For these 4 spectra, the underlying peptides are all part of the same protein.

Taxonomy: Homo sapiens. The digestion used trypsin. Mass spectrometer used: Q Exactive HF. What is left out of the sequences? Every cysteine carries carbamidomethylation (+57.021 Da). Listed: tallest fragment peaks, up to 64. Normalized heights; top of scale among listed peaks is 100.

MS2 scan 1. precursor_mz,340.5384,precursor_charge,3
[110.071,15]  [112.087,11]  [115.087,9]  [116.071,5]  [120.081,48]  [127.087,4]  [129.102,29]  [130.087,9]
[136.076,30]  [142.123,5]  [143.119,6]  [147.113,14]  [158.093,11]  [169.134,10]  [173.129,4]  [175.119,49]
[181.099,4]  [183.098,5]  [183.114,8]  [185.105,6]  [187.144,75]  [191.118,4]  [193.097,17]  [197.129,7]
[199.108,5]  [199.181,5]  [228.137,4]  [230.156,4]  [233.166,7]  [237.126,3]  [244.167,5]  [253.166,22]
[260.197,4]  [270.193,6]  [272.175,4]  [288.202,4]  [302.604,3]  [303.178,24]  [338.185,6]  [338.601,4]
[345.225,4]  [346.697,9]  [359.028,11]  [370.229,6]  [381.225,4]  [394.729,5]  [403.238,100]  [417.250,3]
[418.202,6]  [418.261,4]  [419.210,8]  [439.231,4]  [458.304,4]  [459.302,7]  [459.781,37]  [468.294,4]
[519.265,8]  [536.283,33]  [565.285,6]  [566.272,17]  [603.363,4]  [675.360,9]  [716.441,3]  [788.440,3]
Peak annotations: 403.238 [y6++] | 187.144 [a2] | 175.119 [y1] | 459.781 [y7++] | 536.283 [y4] | 136.076 [immonium Y] | 158.093 [y1-NH3] | 112.087 [immonium R-NH3] | 675.360 [y5-NH3] | 346.697 [y5++] | 197.129 [b2-H2O] | 270.193 [IR internal] | 338.185 [y2] | 394.729 [y6-NH3++] | 199.108 [PT internal] | 181.099 [PT-H2O internal] | 468.294 [IRPT internal] | 439.231 [y3] | 788.440 [y6-NH3]
Putative IDs: {"TLIRPTYR": "99%"}

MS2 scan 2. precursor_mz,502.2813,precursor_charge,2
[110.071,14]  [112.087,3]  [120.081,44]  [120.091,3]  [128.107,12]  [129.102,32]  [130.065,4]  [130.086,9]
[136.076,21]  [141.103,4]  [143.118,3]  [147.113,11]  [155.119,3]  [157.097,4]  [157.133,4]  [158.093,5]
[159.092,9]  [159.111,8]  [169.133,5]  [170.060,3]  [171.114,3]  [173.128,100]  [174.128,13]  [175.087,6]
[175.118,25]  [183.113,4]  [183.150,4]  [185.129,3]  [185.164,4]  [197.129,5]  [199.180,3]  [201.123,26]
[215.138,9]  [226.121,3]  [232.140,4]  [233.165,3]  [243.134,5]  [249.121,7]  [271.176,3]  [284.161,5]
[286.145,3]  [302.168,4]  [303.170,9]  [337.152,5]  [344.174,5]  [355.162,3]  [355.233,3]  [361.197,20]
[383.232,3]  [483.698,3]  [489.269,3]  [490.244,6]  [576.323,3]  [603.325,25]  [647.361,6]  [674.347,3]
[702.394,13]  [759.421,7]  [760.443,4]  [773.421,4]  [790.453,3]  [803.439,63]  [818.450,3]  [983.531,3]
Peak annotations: 173.128 [a2] | 803.439 [y6] | 201.123 [b2] | 603.325 [y4] | 175.118 [y1] | 361.197 [y2] | 702.394 [y5] | 159.092 [immonium W] | 215.138 [LE-CO internal] | 490.244 [y3] | 284.161 [b3-H2O] | 243.134 [LE internal] | 344.174 [y2-NH3] | 158.093 [y1-NH3] | 183.113 [b2-H2O] | 302.168 [b3] | 383.232 [b4-H2O] | 112.087 [immonium R-NH3]
Putative IDs: {"TVTVLEWR": "99%"}

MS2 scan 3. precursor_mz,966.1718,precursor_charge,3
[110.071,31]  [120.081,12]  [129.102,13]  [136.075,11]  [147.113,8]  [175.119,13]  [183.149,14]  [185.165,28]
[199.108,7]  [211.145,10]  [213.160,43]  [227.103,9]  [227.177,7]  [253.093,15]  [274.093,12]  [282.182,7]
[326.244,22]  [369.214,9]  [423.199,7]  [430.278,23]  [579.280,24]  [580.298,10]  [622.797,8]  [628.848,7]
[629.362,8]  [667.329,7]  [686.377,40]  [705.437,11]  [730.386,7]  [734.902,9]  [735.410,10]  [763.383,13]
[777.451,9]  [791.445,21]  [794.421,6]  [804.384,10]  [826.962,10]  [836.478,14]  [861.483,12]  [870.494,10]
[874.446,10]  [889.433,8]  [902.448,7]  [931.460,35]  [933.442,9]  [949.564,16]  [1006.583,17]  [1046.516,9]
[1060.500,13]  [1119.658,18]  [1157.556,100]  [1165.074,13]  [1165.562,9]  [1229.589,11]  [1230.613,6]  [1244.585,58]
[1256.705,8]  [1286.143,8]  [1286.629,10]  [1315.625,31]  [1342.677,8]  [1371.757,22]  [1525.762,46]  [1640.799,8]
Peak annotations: 1157.556 [y12] | 1244.585 [y13] | 1525.762 [y16] | 213.160 [b2] | 686.377 [b12++] | 931.460 [y10] | 1315.625 [y14] | 110.071 [immonium H] | 185.165 [a2] | 579.280 [y12++] | 430.278 [y4] | 1371.757 [b12] | 326.244 [b3] | 791.445 [b14++] | 1119.658 [b10] | 1006.583 [b9] | 949.564 [b8] | 253.093 [HD internal] | 836.478 [b7] | 183.149 [PL-CO internal] | 1060.500 [y11] | 175.119 [y1] | 1165.074 [y23++] | 763.383 [y16++] | 861.483 [b16-H2O++] | 705.437 [b6] | 1229.589 [y24++] | 735.410 [b13++ M+1] | 874.446 [y9] | 826.962 [b15++] | 211.145 [PL internal] | 227.103 [PE internal] | 369.214 [PLAS internal] | 734.902 [b13++] | 1342.677 [y26++] | 1640.799 [y17] | 1256.705 [b11] | 622.797 [y13++] | 1286.143 [y25++] | 889.433 [y18++] | 730.386 [y7] | 282.182 [PLA internal] | 423.199 [GIHD internal] | 199.108 [PE-CO internal] | 227.177 [LI internal]
Putative IDs: {"VLILEHMIGIHDPLASPEGGSGQDAALR": "99%"}

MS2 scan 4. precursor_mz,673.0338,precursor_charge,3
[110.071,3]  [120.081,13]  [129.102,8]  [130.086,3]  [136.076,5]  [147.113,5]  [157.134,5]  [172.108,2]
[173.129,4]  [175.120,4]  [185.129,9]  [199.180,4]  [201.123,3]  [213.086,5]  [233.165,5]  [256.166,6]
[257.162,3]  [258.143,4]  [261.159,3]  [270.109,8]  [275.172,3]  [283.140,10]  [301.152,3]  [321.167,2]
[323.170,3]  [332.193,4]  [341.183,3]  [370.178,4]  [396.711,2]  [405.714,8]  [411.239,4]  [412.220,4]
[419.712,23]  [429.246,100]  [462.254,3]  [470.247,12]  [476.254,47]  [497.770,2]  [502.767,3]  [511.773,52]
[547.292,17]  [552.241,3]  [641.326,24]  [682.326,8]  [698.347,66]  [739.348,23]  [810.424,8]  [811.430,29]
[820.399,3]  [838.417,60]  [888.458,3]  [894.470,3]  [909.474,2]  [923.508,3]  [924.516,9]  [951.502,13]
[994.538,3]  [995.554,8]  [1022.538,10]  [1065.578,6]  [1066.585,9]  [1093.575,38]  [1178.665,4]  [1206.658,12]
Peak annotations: 429.246 [y4] | 698.347 [y7] | 838.417 [b9] | 511.773 [b11++] | 476.254 [b10++] | 1093.575 [b12] | 811.430 [y8] | 641.326 [y6] | 419.712 [b9++] | 739.348 [b8] | 547.292 [b12++] | 951.502 [b10] | 1206.658 [b13] | 470.247 [b5] | 283.140 [PGQ internal] | 1022.538 [b11] | 1066.585 [y11] | 924.516 [y9] | 185.129 [LA internal] | 995.554 [y10] | 810.424 [a9] | 270.109 [PDG internal] | 682.326 [b7] | 129.102 [y1-H2O] | 1065.578 [a12] | 256.166 [LAA internal] | 147.113 [y1] | 213.086 [PD internal] | 157.134 [LA-CO internal] | 370.178 [b8++] | 1178.665 [a13] | 332.193 [y3] | 412.220 [y4-NH3] | 258.143 [y2-NH3] | 275.172 [y2] | 502.767 [b11-H2O++] | 994.538 [a11] | 923.508 [a10] | 820.399 [b9-H2O] | 130.086 [y1-NH3] | 257.162 [y2-H2O] | 321.167 [y6++]
Putative IDs: {"RGGAQPDGVLAALLGPDPGQK": "99%"}

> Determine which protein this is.
Collagen alpha-1(XXVI) chain (COL26A1, Q96A83).

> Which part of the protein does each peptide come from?
TLIRPTYR (97-104), TVTVLEWR (109-116), VLILEHMIGIHDPLASPEGGSGQDAALR (378-405), RGGAQPDGVLAALLGPDPGQK (412-432).

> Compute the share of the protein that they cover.
65 of 441 residues (15%).